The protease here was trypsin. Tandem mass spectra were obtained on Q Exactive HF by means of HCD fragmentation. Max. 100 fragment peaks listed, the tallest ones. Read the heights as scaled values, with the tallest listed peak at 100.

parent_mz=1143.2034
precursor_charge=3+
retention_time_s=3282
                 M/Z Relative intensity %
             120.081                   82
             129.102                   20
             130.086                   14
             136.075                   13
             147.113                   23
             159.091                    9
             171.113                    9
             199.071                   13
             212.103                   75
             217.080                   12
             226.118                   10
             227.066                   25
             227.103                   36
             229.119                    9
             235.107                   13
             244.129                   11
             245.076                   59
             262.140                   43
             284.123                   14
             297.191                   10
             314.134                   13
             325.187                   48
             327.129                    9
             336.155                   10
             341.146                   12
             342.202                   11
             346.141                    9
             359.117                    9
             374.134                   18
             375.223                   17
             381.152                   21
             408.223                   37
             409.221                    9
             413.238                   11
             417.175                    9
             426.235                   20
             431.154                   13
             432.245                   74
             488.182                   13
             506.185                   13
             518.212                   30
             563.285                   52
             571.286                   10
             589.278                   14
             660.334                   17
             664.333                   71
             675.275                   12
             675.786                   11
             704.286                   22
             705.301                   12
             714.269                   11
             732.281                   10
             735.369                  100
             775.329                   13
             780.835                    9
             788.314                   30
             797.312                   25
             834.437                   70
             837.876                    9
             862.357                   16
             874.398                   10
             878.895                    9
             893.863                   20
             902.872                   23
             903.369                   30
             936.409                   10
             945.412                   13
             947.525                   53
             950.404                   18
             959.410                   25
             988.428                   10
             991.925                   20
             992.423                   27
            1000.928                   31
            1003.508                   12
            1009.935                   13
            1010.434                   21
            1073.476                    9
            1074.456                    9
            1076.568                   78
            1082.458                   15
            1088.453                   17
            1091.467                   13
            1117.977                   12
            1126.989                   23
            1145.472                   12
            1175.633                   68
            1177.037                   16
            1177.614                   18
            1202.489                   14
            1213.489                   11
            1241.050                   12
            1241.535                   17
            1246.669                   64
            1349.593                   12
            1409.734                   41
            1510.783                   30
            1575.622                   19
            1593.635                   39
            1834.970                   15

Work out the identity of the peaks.
* 147.113 = y1+
* 262.140 = y2+
* 375.223 = y3+
* 432.245 = y4+
* 563.285 = y5+
* 664.333 = y6+
* 735.369 = y7+
* 834.437 = y8+
* 947.525 = y9+
* 1076.568 = y10+
* 1175.633 = y11+
* 1246.669 = y12+
* 1409.734 = y13+
* 1510.783 = y14+
* 1834.970 = y17+
* 245.076 = b2+
* 506.185 = b5+
* 732.281 = b7+
* 1213.489 = b11+
* 704.286 = b13++
* 1593.635 = b15+
* 902.872 = b17++
* 959.410 = b18++
* 1009.935 = b19++
* 1091.467 = b20++
* 1126.989 = b21++
* 1241.050 = b23++
* 129.102 = y1-H2O+
* 130.086 = y1-NH3+
* 244.129 = y2-H2O+
* 227.066 = b2-H2O+
* 374.134 = b3-H2O+
* 431.154 = b4-H2O+
* 488.182 = b5-H2O+
* 714.269 = b7-H2O+
* 1575.622 = b15-H2O+
* 788.314 = b15-H2O++
* 893.863 = b17-H2O++
* 950.404 = b18-H2O++
* 1000.928 = b19-H2O++
* 1082.458 = b20-H2O++
* 1117.977 = b21-H2O++
* 217.080 = a2+
* 171.113 = AV internal
* 212.103 = PN internal
* 227.103 = PE internal
* 229.119 = VE internal
* 235.107 = YA internal
* 284.123 = GPE internal
* 314.134 = PES internal
* 325.187 = PNL internal
* 327.129 = DPN internal
* 336.155 = TYA internal
* 341.146 = GGPE internal
* 342.202 = VEL internal
* 381.152 = GHAD internal
* 413.238 = AVEL internal
* 426.235 = PNLT internal
* 660.334 = PNLTYA internal
* 120.081 = F immonium
* 136.075 = Y immonium
* 159.091 = W immonium
* 903.369 = b17++ M+1
* 1010.434 = b19++ M+1

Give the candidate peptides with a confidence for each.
{"EDFGGPESAWHGHADPNLTYAVELVATMGLDK": "99%"}

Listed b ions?
b2, b5, b7, b11, b13, b15, b17, b18, b19, b20, b21 and b23.

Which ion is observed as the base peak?
The ion at m/z 735.369 is y7+, corresponding to the last 7 residues (ATMGLDK), charge 1+.

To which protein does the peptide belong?
PABC domain-containing protein (PCOR1329_LOCUS44584, A0ABN9U2D2, Prorocentrum cordatum), residues 44 to 75; the same sequence is also encoded elsewhere (other genes: 1).